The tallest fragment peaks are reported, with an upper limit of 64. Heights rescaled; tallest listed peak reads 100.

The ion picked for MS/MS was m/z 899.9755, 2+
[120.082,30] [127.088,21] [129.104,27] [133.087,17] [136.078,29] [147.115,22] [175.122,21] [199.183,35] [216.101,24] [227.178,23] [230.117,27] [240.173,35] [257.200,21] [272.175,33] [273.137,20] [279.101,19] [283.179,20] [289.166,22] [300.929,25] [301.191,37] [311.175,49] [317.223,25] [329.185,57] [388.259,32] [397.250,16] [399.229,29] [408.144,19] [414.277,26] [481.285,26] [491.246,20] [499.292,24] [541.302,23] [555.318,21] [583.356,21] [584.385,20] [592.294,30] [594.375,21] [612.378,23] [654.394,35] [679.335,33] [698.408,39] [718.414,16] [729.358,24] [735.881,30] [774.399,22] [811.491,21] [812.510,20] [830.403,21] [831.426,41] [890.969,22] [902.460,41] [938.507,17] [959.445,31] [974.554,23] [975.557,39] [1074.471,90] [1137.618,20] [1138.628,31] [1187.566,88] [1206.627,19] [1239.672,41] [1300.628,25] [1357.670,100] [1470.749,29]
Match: AGSLLGLIDETHTAMGGR
Estimated confidence: confident, 99%
Modified residues: none | Theoretical neutral mass: 1797.9043 Da | Precursor error: +17.8 ppm | Intensity explained: 49% | Backbone bonds with an ion: 13 of 17 | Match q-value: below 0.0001 | Observed mass: 1797.936 Da
Marked peaks: {"175.122": "y1", "199.183": "int LL-CO", "216.101": "b3", "227.178": "int LL", "289.166": "y3", "301.191": "a4", "311.175": "b4-H2O", "329.185": "b4", "399.229": "int GLID", "481.285": "b6-H2O", "491.246": "y5", "499.292": "b6", "584.385": "a7", "592.294": "y6", "594.375": "b7-H2O", "612.378": "b7", "679.335": "y13 2+", "729.358": "y7", "735.881": "y14 2+", "830.403": "y8", "890.969": "parent-H2O 2+", "959.445": "y9", "1074.471": "y10", "1187.566": "y11", "1357.670": "y13", "1470.749": "y14"}

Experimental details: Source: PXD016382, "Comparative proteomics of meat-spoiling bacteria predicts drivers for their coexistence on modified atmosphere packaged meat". Recorded for this sample: material: bacterial cells; medium: meat simulation medium; time: exponential growth phase. Proteins were cut into peptides with trypsin. Peptides were fragmented with HCD and the spectra were recorded on Q Exactive HF-X.